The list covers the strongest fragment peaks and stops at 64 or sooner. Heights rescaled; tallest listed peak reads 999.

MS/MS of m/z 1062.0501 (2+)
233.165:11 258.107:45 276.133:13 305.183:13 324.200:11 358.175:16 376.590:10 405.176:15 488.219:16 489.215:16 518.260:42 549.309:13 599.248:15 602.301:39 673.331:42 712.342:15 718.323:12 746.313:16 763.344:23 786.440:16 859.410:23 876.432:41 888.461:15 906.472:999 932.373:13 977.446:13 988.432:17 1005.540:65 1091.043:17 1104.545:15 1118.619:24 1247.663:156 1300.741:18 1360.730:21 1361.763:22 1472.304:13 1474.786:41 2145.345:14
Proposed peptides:
1. LFQEMNIELVPPYMIASK, confident, 99%
Modified residues: none | Monoisotopic mass: 2122.0843 Da | Explained intensity: 89% | Cleavages seen: 9 of 17 | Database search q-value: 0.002 | Observed mass: 2122.086 Da | Peptide ends: one end was not made by the enzyme | Order taken from the database: L1-E4, P11-Y13, M14-I15, A16-K18
Assigned peaks: a2 (233.17), internal QE (258.11), internal FQ (276.13), y3 (305.18), internal PPY (358.18), internal FQE (405.18), internal EMNI (488.22), internal PPYM (489.22), b4 (518.26), y5 (549.31), internal PPYMI (602.30), internal PPYMIA (673.33), b6-NH3 (746.31), b6 (763.34), b7-NH3 (859.41), b7 (876.43), y8-H2O (888.46), y8 (906.47), b8-NH3 (988.43), y9 (1005.54), y10 (1118.62), y11 (1247.66), y12 (1360.73), y13 (1474.79)

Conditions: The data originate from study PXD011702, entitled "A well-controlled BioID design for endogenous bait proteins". Organism: Homo sapiens. The sample: strain: HCT116; material: cells; treatment: doxorubicin and biotin; dose: doxorubicin 1 µM; biotin 50 µM; time: 24 h; medium: McCoy's 5A with dialyzed FBS; extract: streptavidin enrichment of biotinylated proteins. The peptides come from proteins digested with trypsin. Spectra were acquired on Q Exactive. Multiply charged fragments may be listed at their singly charged m/z, since the data were charge-deconvoluted.